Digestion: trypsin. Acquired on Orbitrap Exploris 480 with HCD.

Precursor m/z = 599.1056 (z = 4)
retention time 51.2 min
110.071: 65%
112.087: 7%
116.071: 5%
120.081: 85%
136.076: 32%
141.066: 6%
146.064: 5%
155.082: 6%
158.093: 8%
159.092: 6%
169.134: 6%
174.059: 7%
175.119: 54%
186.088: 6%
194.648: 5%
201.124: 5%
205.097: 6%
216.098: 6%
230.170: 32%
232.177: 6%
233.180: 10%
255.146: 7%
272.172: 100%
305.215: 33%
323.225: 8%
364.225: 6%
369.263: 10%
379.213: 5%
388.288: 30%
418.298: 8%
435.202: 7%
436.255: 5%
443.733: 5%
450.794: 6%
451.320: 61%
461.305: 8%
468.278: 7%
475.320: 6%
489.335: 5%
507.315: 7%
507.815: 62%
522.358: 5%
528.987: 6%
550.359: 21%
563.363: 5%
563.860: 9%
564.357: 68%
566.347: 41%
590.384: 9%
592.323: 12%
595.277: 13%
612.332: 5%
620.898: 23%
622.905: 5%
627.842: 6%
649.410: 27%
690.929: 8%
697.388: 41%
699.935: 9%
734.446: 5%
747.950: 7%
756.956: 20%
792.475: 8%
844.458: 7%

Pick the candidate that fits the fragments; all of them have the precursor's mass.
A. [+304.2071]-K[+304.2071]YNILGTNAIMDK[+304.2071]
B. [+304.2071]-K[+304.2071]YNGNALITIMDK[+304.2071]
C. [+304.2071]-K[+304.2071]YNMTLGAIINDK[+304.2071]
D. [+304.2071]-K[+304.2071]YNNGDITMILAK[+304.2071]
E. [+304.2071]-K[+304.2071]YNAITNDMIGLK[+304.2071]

A fits best.

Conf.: secure, 99%
Annotated peaks: 136.076 = imm Y | 305.215 = intact tag | 369.263 = b1²⁺ | 450.794 = b2²⁺ | 451.320 = y1 | 507.815 = b3²⁺ | 564.357 = b4²⁺ | 566.347 = y2 | 620.898 = b5²⁺ | 649.410 = b6²⁺ | 690.929 = b7-H2O²⁺ | 697.388 = y3 | 699.935 = b7²⁺ | 747.950 = b8-H2O²⁺ | 756.956 = b8²⁺ | 792.475 = b9²⁺